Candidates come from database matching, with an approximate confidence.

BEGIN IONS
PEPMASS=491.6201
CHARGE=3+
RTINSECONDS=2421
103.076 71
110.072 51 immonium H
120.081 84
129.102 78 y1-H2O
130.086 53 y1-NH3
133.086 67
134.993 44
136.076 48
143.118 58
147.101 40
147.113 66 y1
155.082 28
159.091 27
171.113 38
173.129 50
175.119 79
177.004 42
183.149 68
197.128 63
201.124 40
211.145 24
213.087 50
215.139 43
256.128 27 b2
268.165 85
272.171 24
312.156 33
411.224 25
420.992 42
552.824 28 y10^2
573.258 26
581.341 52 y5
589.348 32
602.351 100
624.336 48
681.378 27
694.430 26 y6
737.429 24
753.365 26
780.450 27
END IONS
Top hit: [Carbamidomethyl]-TPLPDVVIIHSPK
Probability correct: 35%
Alternatives: none in contention

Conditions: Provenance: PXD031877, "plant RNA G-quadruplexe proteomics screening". The sample derives from Arabidopsis thaliana. Digestion protease: trypsin. Data acquired on Q Exactive HF-X.